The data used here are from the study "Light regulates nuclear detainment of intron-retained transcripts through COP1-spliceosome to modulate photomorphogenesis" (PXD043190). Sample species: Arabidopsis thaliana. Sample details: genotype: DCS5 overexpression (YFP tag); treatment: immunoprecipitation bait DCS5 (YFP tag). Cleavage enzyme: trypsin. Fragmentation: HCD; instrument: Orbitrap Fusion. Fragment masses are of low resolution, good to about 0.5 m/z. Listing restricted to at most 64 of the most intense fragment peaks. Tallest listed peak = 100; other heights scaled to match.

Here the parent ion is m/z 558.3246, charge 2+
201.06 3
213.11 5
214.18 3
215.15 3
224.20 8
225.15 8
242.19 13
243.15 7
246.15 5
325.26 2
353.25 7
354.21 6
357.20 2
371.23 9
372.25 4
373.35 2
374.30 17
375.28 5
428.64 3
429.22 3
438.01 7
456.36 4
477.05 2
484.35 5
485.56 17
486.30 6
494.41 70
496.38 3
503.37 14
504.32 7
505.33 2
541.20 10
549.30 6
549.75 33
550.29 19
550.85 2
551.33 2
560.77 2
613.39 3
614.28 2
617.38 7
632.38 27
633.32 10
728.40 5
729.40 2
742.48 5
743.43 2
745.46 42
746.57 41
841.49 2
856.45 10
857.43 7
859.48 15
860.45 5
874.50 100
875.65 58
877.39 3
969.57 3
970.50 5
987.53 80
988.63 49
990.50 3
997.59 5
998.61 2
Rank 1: KLELEEARK (0.99)
Modified residues: none; Calculated mass: 1114.6346 Da; Mass error: +0.0 ppm; Explained intensity: 77%; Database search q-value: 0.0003; Precursor neutral mass: 1114.635 Da; Order not shown by the fragments: A7-K9
Ions assigned: 224.20 (b(2)-H2O+), 225.15 (b(2)-NH3+), 242.19 (b(2)+), 353.25 (b(3)-H2O+), 357.20 (y(3)-NH3+), 371.23 (b(3)+), 374.30 (y(3)+), 375.28 (y(3)+ isotope), 456.36 (a(4)+), 484.35 (b(4)+), 485.56 (b(8)++ or y(8)-H2O++), 486.30 (y(4)-NH3+), 494.41 (y(8)++), 503.37 (y(4)+), 549.75 (precursor-H2O++), 550.29 (precursor-NH3++), 613.39 (b(5)+), 632.38 (y(5)+), 633.32 (y(5)+ isotope), 728.40 (y(6)-NH3+), 729.40 (y(6)-NH3+ isotope), 742.48 (b(6)+), 743.43 (b(6)+ isotope), 745.46 (y(6)+), 856.45 (y(7)-H2O+), 874.50 (y(7)+), 875.65 (y(7)+ isotope), 970.50 (y(8)-NH3+), 987.53 (y(8)+), 988.63 (y(8)+ isotope)